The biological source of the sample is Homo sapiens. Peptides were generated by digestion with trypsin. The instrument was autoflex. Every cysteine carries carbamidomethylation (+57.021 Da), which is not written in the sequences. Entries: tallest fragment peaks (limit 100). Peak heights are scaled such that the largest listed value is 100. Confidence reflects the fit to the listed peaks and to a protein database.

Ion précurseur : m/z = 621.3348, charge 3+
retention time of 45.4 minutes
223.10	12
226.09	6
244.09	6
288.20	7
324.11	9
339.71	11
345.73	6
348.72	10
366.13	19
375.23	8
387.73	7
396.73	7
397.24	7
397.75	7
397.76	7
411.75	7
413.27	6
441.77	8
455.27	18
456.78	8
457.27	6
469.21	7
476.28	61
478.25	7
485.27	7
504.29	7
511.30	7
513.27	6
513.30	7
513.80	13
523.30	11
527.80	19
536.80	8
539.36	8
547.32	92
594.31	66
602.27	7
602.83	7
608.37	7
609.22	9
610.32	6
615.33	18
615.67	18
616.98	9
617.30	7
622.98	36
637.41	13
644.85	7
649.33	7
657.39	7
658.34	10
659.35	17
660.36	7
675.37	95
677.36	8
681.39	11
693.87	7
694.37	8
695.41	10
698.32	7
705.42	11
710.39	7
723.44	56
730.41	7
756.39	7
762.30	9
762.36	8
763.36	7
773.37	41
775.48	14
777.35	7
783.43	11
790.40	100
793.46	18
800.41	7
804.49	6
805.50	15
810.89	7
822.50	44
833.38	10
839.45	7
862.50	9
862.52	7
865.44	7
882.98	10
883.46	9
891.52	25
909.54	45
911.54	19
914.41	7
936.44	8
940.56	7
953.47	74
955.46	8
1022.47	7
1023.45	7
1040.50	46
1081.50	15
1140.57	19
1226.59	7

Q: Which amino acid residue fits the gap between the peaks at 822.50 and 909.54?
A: A residue mass of 87.03, that of serine (S), matches the observed gap of 87.04.

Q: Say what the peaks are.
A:
- y2, 288.20
- y3, 375.23
- y4, 476.28
- y5, 547.32
- y6, 675.37
- y7, 790.40
- y8, 953.47
- y9, 1040.50
- y11, 1226.59
- y15^2, 839.45
- y16^2, 882.98
- b7, 723.44
- b8, 822.50
- b8^2, 411.75
- b9, 909.54
- b9^2, 455.27
- b10^2, 536.80
- b11^2, 594.31
- b12^2, 658.34
- b13^2, 693.87
- y7-17, 773.37
- y8-17, 936.44
- y9-18, 1022.47
- b7-18, 705.42
- b8-18, 804.49
- b8-17, 805.50
- b9-18, 891.52
- b10-18^2, 527.80
- b12-18^2, 649.33
- parent-18^3, 615.33
- parent-17^3, 615.67
- internal SYD, 366.13
- b13^2 isotope, 694.37

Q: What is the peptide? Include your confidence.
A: PSLKPLSVSYDQATSLR
Est. probability: 99%

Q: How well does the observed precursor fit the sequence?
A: With a calculated m/z of 621.3388, the error comes to -6.4 ppm.

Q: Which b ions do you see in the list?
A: b7, b8, b9, b10, b11, b12 and b13.

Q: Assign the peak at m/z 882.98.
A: The annotation at m/z 882.98 is y16^2, which stands for the last 16 residues (SLKPLSVSYDQATSLR), charge 2+.